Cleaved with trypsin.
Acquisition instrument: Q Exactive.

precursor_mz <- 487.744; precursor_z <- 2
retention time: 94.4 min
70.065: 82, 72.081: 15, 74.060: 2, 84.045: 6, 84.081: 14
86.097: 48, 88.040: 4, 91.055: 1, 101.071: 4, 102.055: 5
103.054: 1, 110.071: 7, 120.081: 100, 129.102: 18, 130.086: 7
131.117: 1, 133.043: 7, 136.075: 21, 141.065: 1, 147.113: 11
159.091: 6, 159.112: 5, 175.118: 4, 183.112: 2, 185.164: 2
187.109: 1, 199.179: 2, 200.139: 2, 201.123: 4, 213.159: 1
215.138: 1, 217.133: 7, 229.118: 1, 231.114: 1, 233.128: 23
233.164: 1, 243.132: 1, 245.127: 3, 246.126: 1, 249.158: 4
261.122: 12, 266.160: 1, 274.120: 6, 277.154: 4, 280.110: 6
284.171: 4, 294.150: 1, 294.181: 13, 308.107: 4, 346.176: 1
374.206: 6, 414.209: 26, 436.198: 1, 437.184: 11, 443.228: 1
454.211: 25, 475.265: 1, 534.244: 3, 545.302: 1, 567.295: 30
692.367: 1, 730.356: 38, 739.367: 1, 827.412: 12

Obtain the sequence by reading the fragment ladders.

The neutral mass calculated from the precursor m/z 487.744 and charge 2+ is 973.473 Da.

Start at 19.018 (water plus a proton) and follow the y series from the C-terminus:
y1 147.113: +128.095 = K
y2 294.181: +147.068 = F
y3 454.211: +160.030 = C(+57.02)
y4 567.295: +113.084 = L/I
y5 730.356: +163.061 = Y
y6 827.412: +97.056 = P
Subtract the last y ion from the whole peptide (MH+): 147.07 = F

The peptide in the match is FPYLC[Carbamidomethyl]FK, at 973.473 Da by calculation. Caveat: nothing in these steps tells L from I.

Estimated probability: 0.99
Peak identities: imm P (70.065); imm K-NH3 (84.081); imm L/I (86.097); imm F (120.081); y1-H2O (129.102); y1-NH3 (130.086); imm C(cam) (133.043); imm Y (136.075); y1 (147.113); a2 (217.133); internal PY-CO (233.128); b2 (245.127); internal LC[Carbamidomethyl]-CO (246.126); internal PY (261.122); internal LC[Carbamidomethyl] (274.120); y2-NH3 (277.154); internal C[Carbamidomethyl]F-CO (280.110); y2 (294.181); internal C[Carbamidomethyl]F (308.107); internal PYL (374.206); y6²⁺ (414.209); y3-H2O (436.198); y3-NH3 (437.184); y3 (454.211); y4 (567.295); y5 (730.356); y6 (827.412)